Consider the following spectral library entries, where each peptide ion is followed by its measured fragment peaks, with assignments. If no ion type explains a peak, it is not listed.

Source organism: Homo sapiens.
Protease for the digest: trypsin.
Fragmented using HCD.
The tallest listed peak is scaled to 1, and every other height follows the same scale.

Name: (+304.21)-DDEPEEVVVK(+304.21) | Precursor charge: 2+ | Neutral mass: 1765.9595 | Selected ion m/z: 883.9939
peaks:
Masse 227.103, Int. 0.07 int(EP)
Masse 305.216, Int. 0.34 whole tag
Masse 356.146, Int. 0.22 int(EPE)
Masse 420.244, Int. 0.44 b1
Masse 451.322, Int. 1.00 y1
Masse 455.214, Int. 0.17 int(PEEV)
Masse 535.271, Int. 0.93 b2
Masse 550.391, Int. 0.63 y2
Masse 554.281, Int. 0.09 int(PEEVV)
Masse 636.318, Int. 0.40 a3
Masse 649.460, Int. 0.56 y3
Masse 653.348, Int. 0.07 int(PEEVVV)
Masse 664.312, Int. 0.89 b3
Masse 674.380, Int. 0.13 y9(2+)
Masse 748.527, Int. 0.18 y4
Masse 862.415, Int. 0.09 a5
Masse 874.983, Int. 0.07 precursor-18(2+)
Masse 875.488, Int. 0.11 precursor-18(2+) M+1
Masse 877.567, Int. 0.15 y5
Masse 890.410, Int. 0.28 b5
Masse 991.454, Int. 0.11 a6
Masse 1019.450, Int. 0.93 b6
Masse 1090.520, Int. 0.09 a7
Masse 1103.666, Int. 0.49 y7
Masse 1118.518, Int. 0.71 b7
Masse 1217.587, Int. 0.52 b8
Masse 1232.709, Int. 0.13 y8
Masse 1316.654, Int. 0.29 b9
Masse 1347.729, Int. 0.08 y9
Probability correct: 90%

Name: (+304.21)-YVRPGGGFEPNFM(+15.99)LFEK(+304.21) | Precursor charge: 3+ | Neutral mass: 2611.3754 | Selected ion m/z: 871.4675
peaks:
Masse 120.081, Int. 0.56 imm F
Masse 136.075, Int. 0.10 imm Y
Masse 212.103, Int. 0.25 int(PN)
Masse 305.215, Int. 0.32 whole tag
Masse 359.171, Int. 0.14 int(PNF)
Masse 451.321, Int. 1.00 y1
Masse 468.277, Int. 0.24 b1
Masse 506.207, Int. 0.12 int(PNFM(+15.99))
Masse 545.235, Int. 0.11 int(PGGGFE)
Masse 567.349, Int. 0.13 b2
Masse 580.363, Int. 0.82 y2
Masse 634.342, Int. 0.61 b9(2+)
Masse 682.869, Int. 0.22 b10(2+)
Masse 706.421, Int. 0.27 b3-17
Masse 723.451, Int. 0.21 b3
Masse 727.432, Int. 0.88 y3
Masse 739.889, Int. 0.87 b11(2+)
Masse 813.423, Int. 0.80 b12(2+)
Masse 840.516, Int. 0.58 y4
Masse 850.134, Int. 0.42 precursor-64(3+)
Masse 850.467, Int. 0.86 precursor-64(3+) M+1
Masse 886.941, Int. 0.29 b13(2+)
Masse 923.557, Int. 0.26 y5-64
Masse 974.543, Int. 0.11 b7-17
Masse 1239.680, Int. 0.57 a9
Masse 1250.657, Int. 0.19 b9-17
Masse 1267.677, Int. 0.60 b9
Masse 1281.716, Int. 0.14 y8-64
Masse 1450.785, Int. 0.16 a11
Masse 1478.770, Int. 0.23 b11
Probability correct: 99%

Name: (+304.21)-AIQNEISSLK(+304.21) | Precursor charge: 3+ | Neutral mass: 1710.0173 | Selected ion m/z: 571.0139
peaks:
Masse 173.128, Int. 0.21 int(IS-28)
Masse 201.123, Int. 0.06 int(IS)
Masse 216.098, Int. 0.11 int(NE-28)
Masse 226.082, Int. 0.33 int(NE-18)
Masse 242.150, Int. 0.05 int(IQ)
Masse 243.109, Int. 0.10 int(QN)
Masse 244.092, Int. 0.24 int(NE)
Masse 305.215, Int. 0.18 whole tag
Masse 348.258, Int. 0.06 a1
Masse 376.254, Int. 0.66 b1
Masse 451.322, Int. 0.98 y1
Masse 461.343, Int. 0.08 a2
Masse 489.338, Int. 1.00 b2
Masse 564.406, Int. 0.36 y2
Masse 589.403, Int. 0.06 a3
Masse 617.396, Int. 0.96 b3
Masse 651.438, Int. 0.28 y3
Masse 703.446, Int. 0.08 a4
Masse 720.461, Int. 0.05 y4-18
Masse 731.439, Int. 0.48 b4
Masse 738.470, Int. 0.71 y4
Masse 832.486, Int. 0.16 a5
Masse 843.456, Int. 0.05 b5-17
Masse 851.553, Int. 0.11 y5
Masse 860.482, Int. 0.79 b5
Probability correct: 99%

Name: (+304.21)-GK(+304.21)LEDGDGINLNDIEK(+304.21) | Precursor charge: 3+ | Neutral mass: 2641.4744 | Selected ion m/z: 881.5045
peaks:
Masse 305.215, Int. 0.44 whole tag
Masse 343.161, Int. 0.15 int(LND)
Masse 451.322, Int. 0.92 y1
Masse 454.317, Int. 0.14 b3(2+)
Masse 518.837, Int. 0.22 b4(2+)
Masse 562.356, Int. 0.20 y2-18
Masse 576.351, Int. 0.97 b5(2+)
Masse 580.364, Int. 1.00 y2
Masse 662.375, Int. 0.93 b7(2+)
Masse 690.886, Int. 0.84 b8(2+)
Masse 693.448, Int. 0.81 y3
Masse 747.425, Int. 0.43 b9(2+)
Masse 804.448, Int. 0.88 b10(2+)
Masse 808.474, Int. 0.43 y4
Masse 860.995, Int. 0.14 b11(2+)
Masse 875.827, Int. 0.14 precursor-17(3+)
Masse 905.493, Int. 0.10 y5-17
Masse 907.629, Int. 0.11 b3
Masse 918.012, Int. 0.12 b12(2+)
Masse 922.519, Int. 0.60 y5
Masse 967.013, Int. 0.11 b13-17(2+)
Masse 975.526, Int. 0.40 b13(2+)
Masse 1035.594, Int. 0.26 y6
Masse 1132.618, Int. 0.12 y7-17
Masse 1149.644, Int. 0.30 y7
Masse 1151.698, Int. 0.27 b5
Masse 1319.751, Int. 0.22 y9
Masse 1323.736, Int. 0.22 b7
Masse 1380.770, Int. 0.12 b8
Masse 1491.796, Int. 0.17 y11
Masse 1493.843, Int. 0.11 b9
Probability correct: 99%

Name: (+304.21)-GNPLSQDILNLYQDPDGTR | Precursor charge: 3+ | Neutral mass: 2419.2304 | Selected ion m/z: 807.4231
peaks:
Masse 136.076, Int. 0.33 imm Y
Masse 158.092, Int. 0.07 y1-17
Masse 175.119, Int. 0.31 y1
Masse 216.098, Int. 0.09 y4-17(2+)
Masse 228.134, Int. 0.09 int(LN)
Masse 244.093, Int. 0.16 int(QD)
Masse 305.215, Int. 0.11 whole tag
Masse 331.125, Int. 0.26 int(SQD)
Masse 333.188, Int. 0.48 y3
Masse 476.280, Int. 1.00 b2
Masse 528.242, Int. 0.09 y5-17
Masse 541.262, Int. 0.08 int(PLSQD)
Masse 545.267, Int. 0.93 y5
Masse 658.423, Int. 0.12 a4
Masse 660.291, Int. 0.08 y6
Masse 686.417, Int. 0.50 b4
Masse 773.450, Int. 0.20 b5
Masse 788.346, Int. 0.09 y7
Masse 951.416, Int. 0.24 y8
Masse 1016.534, Int. 0.36 b7
Masse 1129.619, Int. 0.07 b8
Masse 1130.623, Int. 0.07 b8 M+1
Masse 1178.542, Int. 0.14 y10
Masse 1179.543, Int. 0.15 y10 M+1
Masse 1291.623, Int. 0.08 y11
Masse 1292.630, Int. 0.12 y11 M+1
Probability correct: 90%